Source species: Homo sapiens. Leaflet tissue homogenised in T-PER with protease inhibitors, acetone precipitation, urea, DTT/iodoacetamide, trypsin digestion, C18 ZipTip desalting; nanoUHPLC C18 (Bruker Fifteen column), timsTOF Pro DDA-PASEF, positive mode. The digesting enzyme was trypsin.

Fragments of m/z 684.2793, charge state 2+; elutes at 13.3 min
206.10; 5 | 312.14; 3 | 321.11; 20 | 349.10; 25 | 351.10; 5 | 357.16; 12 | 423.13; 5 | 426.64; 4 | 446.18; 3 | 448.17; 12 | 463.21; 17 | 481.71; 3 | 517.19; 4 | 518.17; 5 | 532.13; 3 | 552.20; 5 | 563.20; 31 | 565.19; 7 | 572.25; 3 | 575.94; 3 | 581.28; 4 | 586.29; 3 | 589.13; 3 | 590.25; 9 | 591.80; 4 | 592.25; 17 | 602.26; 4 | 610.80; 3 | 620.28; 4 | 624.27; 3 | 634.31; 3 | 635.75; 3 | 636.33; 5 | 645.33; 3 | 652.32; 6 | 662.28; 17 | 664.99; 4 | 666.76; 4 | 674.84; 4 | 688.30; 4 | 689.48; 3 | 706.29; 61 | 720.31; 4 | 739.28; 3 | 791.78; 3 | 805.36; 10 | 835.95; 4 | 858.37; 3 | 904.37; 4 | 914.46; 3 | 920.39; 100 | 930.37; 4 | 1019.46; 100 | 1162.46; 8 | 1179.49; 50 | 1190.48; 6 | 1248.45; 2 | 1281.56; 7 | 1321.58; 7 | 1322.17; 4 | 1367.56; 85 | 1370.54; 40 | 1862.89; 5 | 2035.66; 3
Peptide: [Carbamidomethyl]-MC[Carbamidomethyl]VDVNEC[Carbamidomethyl]QR, probability 0.85; alternatively M[Carbamidomethyl]C[Carbamidomethyl]VDVNEC[Carbamidomethyl]QR, probability 0.05
Positional isomers that this scan does not fully resolve.
Modified residues: carbamidomethylation on the N-terminus, carbamidomethylation on C2 and carbamidomethylation on C8
Formula: C51H86N18O20S3
Precursor error: +0.9 ppm
Bonds covered: 7 of 9
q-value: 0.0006
Source protein: Fibulin-1 (FBLN1, P23142)
Species: Homo sapiens
Observed mass: 1366.544 Da
Order not shown by the fragments: C8-R10
Marked peaks for the first candidate: y7 at 920.39 | y8 at 1019.46 | prec at 1367.56 | y5 at 706.29 | y9 at 1179.49 | b4 at 563.20 | b2 at 349.10 | y4 at 592.25 | y3 at 463.21 | b3 at 448.17 | y6 at 805.36 | y9²⁺ at 590.25 | y9-NH3 at 1162.46